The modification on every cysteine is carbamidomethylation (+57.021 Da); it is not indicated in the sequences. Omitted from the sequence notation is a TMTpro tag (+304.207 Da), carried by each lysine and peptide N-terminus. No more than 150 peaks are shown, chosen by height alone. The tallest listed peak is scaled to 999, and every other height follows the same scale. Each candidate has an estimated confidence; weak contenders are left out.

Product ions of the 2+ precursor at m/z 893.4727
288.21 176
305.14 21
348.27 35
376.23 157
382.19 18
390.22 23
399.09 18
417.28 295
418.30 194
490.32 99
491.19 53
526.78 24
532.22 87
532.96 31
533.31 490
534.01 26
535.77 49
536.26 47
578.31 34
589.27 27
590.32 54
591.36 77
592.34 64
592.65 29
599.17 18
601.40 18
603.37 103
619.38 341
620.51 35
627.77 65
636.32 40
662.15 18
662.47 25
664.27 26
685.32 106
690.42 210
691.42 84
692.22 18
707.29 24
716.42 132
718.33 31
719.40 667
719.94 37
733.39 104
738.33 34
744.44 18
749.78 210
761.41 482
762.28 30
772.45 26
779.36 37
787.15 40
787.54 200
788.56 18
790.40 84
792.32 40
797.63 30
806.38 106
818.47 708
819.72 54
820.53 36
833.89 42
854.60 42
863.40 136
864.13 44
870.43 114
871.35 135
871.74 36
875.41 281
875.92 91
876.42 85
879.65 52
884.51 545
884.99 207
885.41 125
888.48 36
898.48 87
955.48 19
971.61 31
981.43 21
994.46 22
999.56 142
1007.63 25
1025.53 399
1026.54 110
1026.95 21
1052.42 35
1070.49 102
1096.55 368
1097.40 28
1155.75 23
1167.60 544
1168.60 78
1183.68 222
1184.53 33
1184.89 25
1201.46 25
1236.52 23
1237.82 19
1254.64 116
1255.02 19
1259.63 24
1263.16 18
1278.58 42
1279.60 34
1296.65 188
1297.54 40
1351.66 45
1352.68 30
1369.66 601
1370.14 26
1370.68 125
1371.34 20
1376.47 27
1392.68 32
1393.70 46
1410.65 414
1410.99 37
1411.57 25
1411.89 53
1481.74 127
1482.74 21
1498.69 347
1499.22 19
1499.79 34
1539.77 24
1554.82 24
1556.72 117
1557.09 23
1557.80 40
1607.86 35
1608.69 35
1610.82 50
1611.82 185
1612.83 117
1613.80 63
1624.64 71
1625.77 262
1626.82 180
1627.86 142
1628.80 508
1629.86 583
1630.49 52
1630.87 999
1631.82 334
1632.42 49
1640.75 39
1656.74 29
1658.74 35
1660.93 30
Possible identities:
#1 ANEAAHTALADELR	99%
Modifications: only the fixed ones | Molecular formula: C69[13C]7H125N21[15N]2O26 | Share of listed intensity explained: 48% | Bond coverage: 13 of 13 | Protein match: Methylcrotonyl-CoA carboxylase carboxyl transferase subunit (KY5_2916, A0A291Q923) | Species: Streptomyces formicae | Order taken from the database: none
Fragment assignments: y2 at 288.21; a1 at 348.27; b1 at 376.23; y3 at 417.28; b2 at 490.32; y4 at 532.22; a3 at 591.36; b3-H2O at 601.40; y5 at 603.37; b3 at 619.38; b3 isotope at 620.51; a4 at 662.47; b11++ at 685.32; b4 at 690.42; b4 isotope at 691.42; y6 at 716.42; a5 at 733.39; b5-NH3 at 744.44; b5 at 761.41; b5 isotope at 762.28; y7 at 787.54; y7 isotope at 788.56; b13++ at 806.38; a6 or y8-H2O at 870.43; y8-NH3 at 871.35; precursor-H2O++ at 884.51; y8 at 888.48; b6 at 898.48; b7-H2O at 981.43; b7 at 999.56; y9 at 1025.53; y9 isotope at 1026.54; b8 at 1070.49; y10 at 1096.55; y10 isotope at 1097.40; y11 at 1167.60; y11 isotope at 1168.60; b9 at 1183.68; b9 isotope at 1184.53; b10 at 1254.64; y12-H2O at 1278.58; y12 at 1296.65; y12 isotope at 1297.54; b11-H2O at 1351.66; b11 at 1369.66; y13-H2O at 1392.68; y13-NH3 at 1393.70; y13 at 1410.65; b12-NH3 at 1481.74; b12-NH3 isotope at 1482.74; b12 at 1498.69; b13 at 1611.82; b13 isotope at 1612.83

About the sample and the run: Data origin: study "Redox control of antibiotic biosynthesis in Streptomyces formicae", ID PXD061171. The sample was taken from Streptomyces formicae. Sample conditions: material: whole-cell biomass; medium: SFM agar; time: 5 days growth. Digestion: trypsin. Fragmentation by CID; spectra measured on Orbitrap Eclipse. Low-resolution MS/MS; allow 0.5 m/z on fragment masses.